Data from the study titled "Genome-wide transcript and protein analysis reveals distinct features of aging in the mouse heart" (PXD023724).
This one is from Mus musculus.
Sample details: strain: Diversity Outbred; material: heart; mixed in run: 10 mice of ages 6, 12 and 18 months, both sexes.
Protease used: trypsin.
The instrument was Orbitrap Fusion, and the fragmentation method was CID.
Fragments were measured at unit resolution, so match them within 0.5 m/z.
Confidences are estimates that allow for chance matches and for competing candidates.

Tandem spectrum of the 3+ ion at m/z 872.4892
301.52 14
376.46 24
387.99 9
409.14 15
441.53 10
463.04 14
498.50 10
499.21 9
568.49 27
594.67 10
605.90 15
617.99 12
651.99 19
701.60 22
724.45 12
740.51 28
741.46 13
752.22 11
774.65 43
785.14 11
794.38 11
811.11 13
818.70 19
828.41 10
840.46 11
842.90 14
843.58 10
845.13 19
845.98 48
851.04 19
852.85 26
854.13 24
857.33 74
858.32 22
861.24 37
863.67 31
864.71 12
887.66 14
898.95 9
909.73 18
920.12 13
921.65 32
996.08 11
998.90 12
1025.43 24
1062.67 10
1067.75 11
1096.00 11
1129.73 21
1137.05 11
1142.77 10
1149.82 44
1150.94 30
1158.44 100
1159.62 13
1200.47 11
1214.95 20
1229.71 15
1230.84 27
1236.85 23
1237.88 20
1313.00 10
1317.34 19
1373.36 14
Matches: no peptide assigned
Observed mass: 2614.446 Da